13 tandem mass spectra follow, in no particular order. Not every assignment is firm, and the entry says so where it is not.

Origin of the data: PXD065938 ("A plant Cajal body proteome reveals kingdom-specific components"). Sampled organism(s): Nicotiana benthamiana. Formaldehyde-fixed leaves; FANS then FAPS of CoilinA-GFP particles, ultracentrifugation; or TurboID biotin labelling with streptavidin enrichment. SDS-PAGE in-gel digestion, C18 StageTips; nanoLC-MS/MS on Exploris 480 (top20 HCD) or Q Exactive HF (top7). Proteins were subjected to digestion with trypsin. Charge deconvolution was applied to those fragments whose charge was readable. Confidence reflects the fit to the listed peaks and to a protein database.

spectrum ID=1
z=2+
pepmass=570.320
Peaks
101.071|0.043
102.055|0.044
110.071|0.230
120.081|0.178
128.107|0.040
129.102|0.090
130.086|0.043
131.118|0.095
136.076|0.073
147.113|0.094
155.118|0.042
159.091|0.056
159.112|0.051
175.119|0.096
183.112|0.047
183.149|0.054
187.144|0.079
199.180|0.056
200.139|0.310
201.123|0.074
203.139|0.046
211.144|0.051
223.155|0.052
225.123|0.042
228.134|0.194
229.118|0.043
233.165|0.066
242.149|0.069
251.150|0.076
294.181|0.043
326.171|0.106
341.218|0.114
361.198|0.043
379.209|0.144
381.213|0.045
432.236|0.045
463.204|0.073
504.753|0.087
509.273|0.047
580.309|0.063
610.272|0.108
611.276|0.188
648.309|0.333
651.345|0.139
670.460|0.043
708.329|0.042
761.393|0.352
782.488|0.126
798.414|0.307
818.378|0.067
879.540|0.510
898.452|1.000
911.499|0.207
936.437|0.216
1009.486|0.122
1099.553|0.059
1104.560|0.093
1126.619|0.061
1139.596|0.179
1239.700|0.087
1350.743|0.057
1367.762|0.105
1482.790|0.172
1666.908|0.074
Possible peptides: {"NLLFAAGAFSK picked at isotope +1": "very strong, 98%"}
PTMs: none | Formula: C54H83N13O14 | Calculated monoisotopic mass: 1137.6182 Da | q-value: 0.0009 | Stretches of unproven order: N1-L2, G7-A8, F9-S10
Annotated peaks: {"imm. F": 120.08, "y1-H2O": 129.10, "y1-NH3": 130.09, "y1": 147.11, "a2": 200.14, "b2": 228.13, "b3": 341.22, "y3": 381.21, "y5": 509.27, "y6": 580.31, "y7": 651.35, "y8": 798.41, "y9": 911.50}

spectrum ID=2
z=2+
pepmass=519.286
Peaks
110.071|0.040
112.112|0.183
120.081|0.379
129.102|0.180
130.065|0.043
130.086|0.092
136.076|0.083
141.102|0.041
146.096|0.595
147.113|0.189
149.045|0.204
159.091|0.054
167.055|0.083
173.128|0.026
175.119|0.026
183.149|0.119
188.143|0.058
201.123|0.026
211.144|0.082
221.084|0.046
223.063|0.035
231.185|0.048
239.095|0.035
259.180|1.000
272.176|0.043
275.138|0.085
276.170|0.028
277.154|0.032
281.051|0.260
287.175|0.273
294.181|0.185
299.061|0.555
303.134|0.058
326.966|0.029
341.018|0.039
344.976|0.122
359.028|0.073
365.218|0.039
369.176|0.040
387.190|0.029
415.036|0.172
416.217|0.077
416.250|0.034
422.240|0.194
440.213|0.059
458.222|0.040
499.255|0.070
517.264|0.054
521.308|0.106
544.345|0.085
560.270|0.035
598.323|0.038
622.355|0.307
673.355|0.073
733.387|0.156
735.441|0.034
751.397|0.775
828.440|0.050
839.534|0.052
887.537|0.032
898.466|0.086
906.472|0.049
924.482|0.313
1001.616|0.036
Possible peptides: {"(+26)-IFETVGAFK": "moderate, 80%"}
Annotated peaks: {"a1": 112.11, "imm. F": 120.08, "y1-H2O": 129.10, "y1-NH3": 130.09, "y1": 147.11, "internal TV-CO": 173.13, "internal TV": 201.12, "a2": 259.18, "y2-H2O": 276.17, "y2-NH3": 277.15, "b2": 287.18, "y2": 294.18, "y3": 365.22, "internal ETVG": 387.19, "b3": 416.22, "y4": 422.24, "b4-H2O": 499.26, "b4": 517.26, "y5": 521.31, "b5-H2O": 598.32, "y6": 622.36, "b6": 673.36, "y7-H2O": 733.39, "y7": 751.40, "y8": 898.47}

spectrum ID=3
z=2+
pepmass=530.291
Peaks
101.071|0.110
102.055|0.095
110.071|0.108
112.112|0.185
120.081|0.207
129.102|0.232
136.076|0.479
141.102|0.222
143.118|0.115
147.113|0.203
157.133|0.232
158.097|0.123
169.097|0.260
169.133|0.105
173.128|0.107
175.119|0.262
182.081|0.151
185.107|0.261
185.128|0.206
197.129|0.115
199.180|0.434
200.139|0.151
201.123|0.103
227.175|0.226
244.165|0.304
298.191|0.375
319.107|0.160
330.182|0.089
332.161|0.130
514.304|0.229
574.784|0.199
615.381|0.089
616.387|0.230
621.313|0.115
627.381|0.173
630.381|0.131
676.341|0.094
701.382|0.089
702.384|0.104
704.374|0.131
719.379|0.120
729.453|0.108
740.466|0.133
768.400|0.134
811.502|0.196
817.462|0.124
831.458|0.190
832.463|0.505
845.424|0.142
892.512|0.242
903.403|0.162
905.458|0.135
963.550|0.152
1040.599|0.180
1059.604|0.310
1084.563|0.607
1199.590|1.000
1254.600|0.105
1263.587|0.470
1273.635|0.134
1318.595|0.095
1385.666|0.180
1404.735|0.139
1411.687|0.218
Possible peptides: {"C(cam)SAIIPEIR picked at isotope +1": "moderate, 75%"}
Annotated peaks: {"imm. E": 102.06, "y1": 175.12, "b3": 319.11, "y5": 627.38, "y6": 740.47, "y7": 811.50}

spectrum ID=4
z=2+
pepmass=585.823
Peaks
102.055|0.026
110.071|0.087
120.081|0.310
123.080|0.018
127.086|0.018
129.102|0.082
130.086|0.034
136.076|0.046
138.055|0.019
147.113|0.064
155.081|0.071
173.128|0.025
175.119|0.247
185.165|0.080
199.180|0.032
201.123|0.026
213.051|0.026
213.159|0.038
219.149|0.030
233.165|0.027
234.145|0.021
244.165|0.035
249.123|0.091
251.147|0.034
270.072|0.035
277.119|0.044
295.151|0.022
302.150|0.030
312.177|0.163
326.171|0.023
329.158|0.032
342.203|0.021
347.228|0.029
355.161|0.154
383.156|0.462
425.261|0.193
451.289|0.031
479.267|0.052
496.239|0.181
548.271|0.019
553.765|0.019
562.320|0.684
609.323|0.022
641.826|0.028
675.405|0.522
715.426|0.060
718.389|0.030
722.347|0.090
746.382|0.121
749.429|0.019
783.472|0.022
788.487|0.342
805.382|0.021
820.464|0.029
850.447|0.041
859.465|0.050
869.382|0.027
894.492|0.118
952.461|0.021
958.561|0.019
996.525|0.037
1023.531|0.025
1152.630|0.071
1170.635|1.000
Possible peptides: {"DN(-nh3)GLLLHIHR": "moderate, 70%"}
Annotated peaks: {"imm. H": 110.07, "y1": 175.12, "b2": 213.05, "b3": 270.07, "y2-NH3": 295.15, "y2": 312.18, "a4": 355.16, "b4": 383.16, "y3": 425.26, "y7²⁺": 451.29, "b5": 496.24, "y4": 562.32, "b6": 609.32, "y5": 675.41, "a7": 718.39, "b7": 746.38, "y6": 788.49, "b8": 859.47, "b9": 996.53, "prec": 1170.64}

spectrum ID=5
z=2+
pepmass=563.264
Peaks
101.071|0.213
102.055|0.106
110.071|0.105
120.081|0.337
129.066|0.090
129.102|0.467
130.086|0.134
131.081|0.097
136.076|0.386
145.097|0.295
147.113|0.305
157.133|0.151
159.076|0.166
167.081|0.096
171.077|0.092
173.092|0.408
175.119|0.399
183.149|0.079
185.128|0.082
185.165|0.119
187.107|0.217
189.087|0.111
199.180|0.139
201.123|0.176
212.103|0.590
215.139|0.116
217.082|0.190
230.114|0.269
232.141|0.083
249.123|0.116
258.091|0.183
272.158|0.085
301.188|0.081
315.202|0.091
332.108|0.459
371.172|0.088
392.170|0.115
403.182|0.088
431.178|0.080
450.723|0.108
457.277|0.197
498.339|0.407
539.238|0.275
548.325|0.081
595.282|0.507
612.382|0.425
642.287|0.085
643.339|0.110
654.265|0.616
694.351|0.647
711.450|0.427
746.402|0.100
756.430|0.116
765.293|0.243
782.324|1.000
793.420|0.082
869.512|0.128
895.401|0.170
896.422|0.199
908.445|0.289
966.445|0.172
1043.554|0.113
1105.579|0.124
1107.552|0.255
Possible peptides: {"ASALQDFC(cam)GR picked at isotope +1": "very strong, 99%"}
PTMs: carbamidomethylation on C8 | Formula: C46H73N15O16S | Calculated monoisotopic mass: 1123.5080 Da | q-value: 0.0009 | Stretches of unproven order: A1-S2
Annotated peaks: {"imm. Q": 101.07, "imm. F": 120.08, "a2": 131.08, "b2": 159.08, "y1": 175.12, "b3-H2O": 212.10, "b3": 230.11, "y2": 232.14, "internal SAL": 272.16, "y3": 392.17, "y4": 539.24, "y5": 654.27, "y6-NH3": 765.29, "y6": 782.32, "y7": 895.40, "y8": 966.45}

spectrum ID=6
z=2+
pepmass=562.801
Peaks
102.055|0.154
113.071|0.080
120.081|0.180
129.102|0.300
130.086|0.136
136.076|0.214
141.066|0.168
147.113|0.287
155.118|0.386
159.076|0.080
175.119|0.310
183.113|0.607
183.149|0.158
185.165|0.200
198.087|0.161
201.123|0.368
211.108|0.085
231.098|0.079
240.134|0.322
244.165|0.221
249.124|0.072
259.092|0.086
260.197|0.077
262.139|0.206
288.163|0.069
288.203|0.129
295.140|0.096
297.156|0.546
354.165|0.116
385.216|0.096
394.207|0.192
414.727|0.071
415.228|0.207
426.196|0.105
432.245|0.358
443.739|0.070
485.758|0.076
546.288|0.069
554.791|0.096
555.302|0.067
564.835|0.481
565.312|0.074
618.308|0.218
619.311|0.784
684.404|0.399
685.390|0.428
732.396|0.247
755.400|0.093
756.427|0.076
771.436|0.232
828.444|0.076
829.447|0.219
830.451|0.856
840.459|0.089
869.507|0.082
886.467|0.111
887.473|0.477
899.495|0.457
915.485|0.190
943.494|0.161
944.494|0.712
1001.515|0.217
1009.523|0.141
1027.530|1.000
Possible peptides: {"(+26)-VGGGPLGEGLDK": "strong, 85%"}
PTMs: an acetaldehyde adduct on the N-terminus | Calculated monoisotopic mass: 1123.5873 Da | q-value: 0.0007 | Stretches of unproven order: V1-G2, G7-E8, G9-L10
Annotated peaks: {"imm. E": 102.06, "y1-H2O": 129.10, "y1-NH3": 130.09, "y1": 147.11, "a2": 155.12, "b2": 183.11, "b3": 240.13, "y2": 262.14, "b4": 297.16, "b5": 394.21, "y8²⁺": 414.73, "y4": 432.25, "y6": 618.31, "y8": 828.44}

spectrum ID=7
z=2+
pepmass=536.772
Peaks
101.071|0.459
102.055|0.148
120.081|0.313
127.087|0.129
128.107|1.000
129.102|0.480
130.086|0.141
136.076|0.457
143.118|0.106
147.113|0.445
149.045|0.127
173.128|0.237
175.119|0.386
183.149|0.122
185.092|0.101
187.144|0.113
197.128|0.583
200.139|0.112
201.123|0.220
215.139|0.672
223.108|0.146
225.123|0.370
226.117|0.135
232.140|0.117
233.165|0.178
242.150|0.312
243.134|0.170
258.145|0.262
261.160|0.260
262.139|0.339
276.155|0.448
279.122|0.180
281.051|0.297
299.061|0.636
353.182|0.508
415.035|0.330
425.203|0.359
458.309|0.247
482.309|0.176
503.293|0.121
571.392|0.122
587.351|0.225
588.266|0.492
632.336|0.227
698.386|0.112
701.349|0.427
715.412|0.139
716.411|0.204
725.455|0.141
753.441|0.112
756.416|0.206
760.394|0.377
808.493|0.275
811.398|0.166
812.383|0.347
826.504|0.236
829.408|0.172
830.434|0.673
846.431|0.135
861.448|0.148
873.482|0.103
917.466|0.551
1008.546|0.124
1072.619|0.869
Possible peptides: {"ELQLYYDK picked at isotope +1": "very strong, 99%"}
PTMs: none | Formula: C50H74N10O16 | Calculated monoisotopic mass: 1070.5284 Da | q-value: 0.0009 | Stretches of unproven order: E1-L2
Annotated peaks: {"imm. Q": 101.07, "a1": 102.06, "y1-H2O": 129.10, "y1-NH3": 130.09, "imm. Y": 136.08, "y1": 147.11, "a2": 215.14, "b2-H2O": 225.12, "b2": 243.13, "y2": 262.14, "b3-H2O": 353.18, "y3": 425.20, "y4": 588.27, "y5": 701.35, "y6-H2O": 811.40, "y6-NH3": 812.38, "y6": 829.41}

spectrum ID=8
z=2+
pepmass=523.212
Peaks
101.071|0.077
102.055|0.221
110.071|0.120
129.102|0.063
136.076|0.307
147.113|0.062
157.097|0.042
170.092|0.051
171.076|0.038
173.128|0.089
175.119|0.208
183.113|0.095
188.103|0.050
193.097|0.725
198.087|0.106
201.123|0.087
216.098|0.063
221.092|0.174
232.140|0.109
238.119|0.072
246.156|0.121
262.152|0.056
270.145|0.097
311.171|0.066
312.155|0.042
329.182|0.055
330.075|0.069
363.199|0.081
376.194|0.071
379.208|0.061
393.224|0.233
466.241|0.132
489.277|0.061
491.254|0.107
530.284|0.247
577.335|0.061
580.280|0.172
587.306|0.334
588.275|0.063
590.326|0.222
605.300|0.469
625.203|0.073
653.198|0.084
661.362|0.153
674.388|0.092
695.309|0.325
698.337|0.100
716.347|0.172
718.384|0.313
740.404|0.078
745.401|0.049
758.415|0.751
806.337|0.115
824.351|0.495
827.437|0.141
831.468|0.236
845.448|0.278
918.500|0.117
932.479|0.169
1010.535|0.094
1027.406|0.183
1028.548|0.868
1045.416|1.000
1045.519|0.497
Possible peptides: {"C(pyrocam)GEEGHFAR": "weak, 40%"}
Annotated peaks: {"imm. E": 102.06, "imm. H": 110.07, "y1": 175.12, "y2": 246.16, "b3": 330.08, "y3-NH3": 376.19, "y3": 393.22, "y4": 530.28, "y5": 587.31, "a6": 625.20, "b6": 653.20, "y6-H2O": 698.34, "y6": 716.35, "prec": 1045.42}

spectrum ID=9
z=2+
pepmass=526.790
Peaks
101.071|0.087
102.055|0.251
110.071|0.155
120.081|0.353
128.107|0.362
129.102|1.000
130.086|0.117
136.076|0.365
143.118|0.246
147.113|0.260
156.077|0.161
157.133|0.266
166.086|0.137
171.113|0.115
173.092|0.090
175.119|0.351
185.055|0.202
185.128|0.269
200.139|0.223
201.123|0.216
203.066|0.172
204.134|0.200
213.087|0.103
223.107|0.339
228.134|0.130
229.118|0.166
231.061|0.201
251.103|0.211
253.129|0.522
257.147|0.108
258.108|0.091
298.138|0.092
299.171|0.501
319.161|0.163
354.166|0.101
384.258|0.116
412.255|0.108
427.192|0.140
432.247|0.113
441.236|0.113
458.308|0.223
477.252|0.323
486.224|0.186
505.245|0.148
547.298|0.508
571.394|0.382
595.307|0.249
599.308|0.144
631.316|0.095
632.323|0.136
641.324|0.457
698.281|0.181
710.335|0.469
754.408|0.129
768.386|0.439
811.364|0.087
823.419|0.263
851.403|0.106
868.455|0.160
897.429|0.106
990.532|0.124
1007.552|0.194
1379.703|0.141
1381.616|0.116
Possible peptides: {"LANLLTSSPH": "very strong, 99%"}
PTMs: none | Formula: C46H77N13O15 | Calculated monoisotopic mass: 1051.5662 Da | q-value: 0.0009 | Peptide ends: one end was not made by the enzyme | Stretches of unproven order: L1-A2, L5-T6
Annotated peaks: {"imm. H": 110.07, "y1": 156.08, "a2": 157.13, "b2": 185.13, "y2": 253.13, "b3": 299.17, "a4": 384.26, "b4": 412.26, "y4": 427.19, "y6": 641.32, "y7": 754.41, "y8": 868.46}

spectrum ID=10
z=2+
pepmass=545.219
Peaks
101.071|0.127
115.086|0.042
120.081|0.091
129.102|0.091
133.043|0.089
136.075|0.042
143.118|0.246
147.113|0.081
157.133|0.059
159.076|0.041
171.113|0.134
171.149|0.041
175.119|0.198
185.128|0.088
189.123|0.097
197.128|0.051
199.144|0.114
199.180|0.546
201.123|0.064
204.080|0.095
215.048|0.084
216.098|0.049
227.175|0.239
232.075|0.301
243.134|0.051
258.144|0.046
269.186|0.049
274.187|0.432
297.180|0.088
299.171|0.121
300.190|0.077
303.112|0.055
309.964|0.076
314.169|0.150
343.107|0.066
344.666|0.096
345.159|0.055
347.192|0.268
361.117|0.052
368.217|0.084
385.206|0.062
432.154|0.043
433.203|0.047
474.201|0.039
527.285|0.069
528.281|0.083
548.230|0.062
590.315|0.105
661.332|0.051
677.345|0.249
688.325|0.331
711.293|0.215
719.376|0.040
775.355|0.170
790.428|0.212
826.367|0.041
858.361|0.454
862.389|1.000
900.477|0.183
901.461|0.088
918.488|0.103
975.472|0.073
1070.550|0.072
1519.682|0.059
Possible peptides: {"AC(cam)FYDEER": "very strong, 99%"}
PTMs: carbamidomethylation on C2 | Formula: C46H64N12O17S | Calculated monoisotopic mass: 1088.4233 Da | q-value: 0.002 | Peptide ends: one end was not made by the enzyme | Stretches of unproven order: A1-C2
Annotated peaks: {"imm. F": 120.08, "imm. C(cam)": 133.04, "imm. Y": 136.08, "y1": 175.12, "a2": 204.08, "b2": 232.08, "y3": 433.20, "y4": 548.23, "y5": 711.29, "y6": 858.36}

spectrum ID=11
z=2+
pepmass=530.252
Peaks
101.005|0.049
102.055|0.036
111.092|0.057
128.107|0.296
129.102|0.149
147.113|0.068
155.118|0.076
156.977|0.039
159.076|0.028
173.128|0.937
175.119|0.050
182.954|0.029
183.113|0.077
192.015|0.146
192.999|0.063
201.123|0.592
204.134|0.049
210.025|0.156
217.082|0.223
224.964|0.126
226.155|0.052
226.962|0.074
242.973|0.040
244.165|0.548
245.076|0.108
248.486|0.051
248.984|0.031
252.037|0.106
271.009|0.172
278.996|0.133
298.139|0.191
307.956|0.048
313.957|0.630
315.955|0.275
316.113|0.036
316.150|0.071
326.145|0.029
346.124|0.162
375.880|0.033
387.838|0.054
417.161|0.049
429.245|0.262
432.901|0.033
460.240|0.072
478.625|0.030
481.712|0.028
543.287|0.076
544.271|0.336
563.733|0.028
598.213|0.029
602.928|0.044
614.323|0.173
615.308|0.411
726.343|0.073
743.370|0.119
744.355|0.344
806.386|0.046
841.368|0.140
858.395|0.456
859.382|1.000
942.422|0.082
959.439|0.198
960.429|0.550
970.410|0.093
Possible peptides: {"VTDEAN(deam)GQPK": "very strong, 98%"}
PTMs: deamidation on N6 | Formula: C43H70N12O19 | Calculated monoisotopic mass: 1058.4880 Da | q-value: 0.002 | Stretches of unproven order: G7-Q8
Annotated peaks: {"imm. E": 102.06, "y1-H2O": 129.10, "y1": 147.11, "a2": 173.13, "b2-H2O": 183.11, "b2": 201.12, "internal TD": 217.08, "y2-H2O": 226.16, "y2": 244.17, "internal DE": 245.08, "b3-H2O": 298.14, "internal DEA": 316.11, "b3": 316.15, "internal TDE": 346.12, "internal TDEA": 417.16, "y4": 429.25, "y5": 544.27, "y6": 615.31, "y7-H2O": 726.34, "y7": 744.36, "y8-H2O": 841.37, "y8": 859.38, "y9-H2O": 942.42, "y9": 960.43}

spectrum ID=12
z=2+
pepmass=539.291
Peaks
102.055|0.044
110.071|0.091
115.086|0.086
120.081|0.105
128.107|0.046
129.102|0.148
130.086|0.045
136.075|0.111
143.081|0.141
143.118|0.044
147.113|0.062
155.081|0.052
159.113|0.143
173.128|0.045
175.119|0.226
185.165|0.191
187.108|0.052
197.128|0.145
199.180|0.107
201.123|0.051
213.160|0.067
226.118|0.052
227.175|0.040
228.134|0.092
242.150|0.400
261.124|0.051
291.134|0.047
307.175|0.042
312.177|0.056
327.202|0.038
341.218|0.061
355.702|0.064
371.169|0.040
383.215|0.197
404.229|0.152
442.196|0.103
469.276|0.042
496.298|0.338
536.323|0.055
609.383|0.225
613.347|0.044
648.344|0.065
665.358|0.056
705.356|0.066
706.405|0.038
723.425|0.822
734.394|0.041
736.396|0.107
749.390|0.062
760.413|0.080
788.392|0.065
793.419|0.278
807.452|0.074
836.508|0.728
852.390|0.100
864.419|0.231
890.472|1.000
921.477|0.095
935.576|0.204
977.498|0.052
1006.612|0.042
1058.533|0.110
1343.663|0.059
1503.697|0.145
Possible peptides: {"SVPGAETFLR picked at isotope +1": "strong, 90%"}
PTMs: none | Formula: C48H77N13O15 | Calculated monoisotopic mass: 1075.5662 Da | Stretches of unproven order: S1-V2, T7-L9
Annotated peaks: {"imm. E": 102.06, "imm. F": 120.08, "a2": 159.11, "y1": 175.12, "b2": 187.11, "internal PGA": 226.12, "y4": 536.32, "y5": 665.36, "y6": 736.40, "y7": 793.42, "y8": 890.47}

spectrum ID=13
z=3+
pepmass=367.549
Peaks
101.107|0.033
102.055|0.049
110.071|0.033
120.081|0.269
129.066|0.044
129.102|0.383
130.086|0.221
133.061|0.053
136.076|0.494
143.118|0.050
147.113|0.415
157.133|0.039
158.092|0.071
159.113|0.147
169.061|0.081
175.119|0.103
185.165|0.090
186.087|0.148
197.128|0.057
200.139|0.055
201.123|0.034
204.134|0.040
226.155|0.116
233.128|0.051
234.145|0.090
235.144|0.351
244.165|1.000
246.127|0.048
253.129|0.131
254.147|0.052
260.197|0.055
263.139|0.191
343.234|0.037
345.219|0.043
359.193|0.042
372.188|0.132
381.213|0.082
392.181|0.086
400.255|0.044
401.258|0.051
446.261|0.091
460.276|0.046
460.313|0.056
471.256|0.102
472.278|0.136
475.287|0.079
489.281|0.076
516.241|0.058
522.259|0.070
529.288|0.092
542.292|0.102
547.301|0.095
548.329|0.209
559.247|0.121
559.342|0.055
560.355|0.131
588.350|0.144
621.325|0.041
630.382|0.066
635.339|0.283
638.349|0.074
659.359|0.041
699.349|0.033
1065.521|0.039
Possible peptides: {"KGDAVALTTPK": "moderate, 75%"}
Annotated peaks: {"a1": 101.11, "y1-H2O": 129.10, "y1-NH3": 130.09, "y1": 147.11, "y2-H2O": 226.16, "y2": 244.17, "b6-NH3²⁺": 263.14, "b4": 372.19, "y4": 446.26, "b5": 471.26, "b6": 542.29, "y5": 559.34, "y6": 630.38, "b7-NH3": 638.35}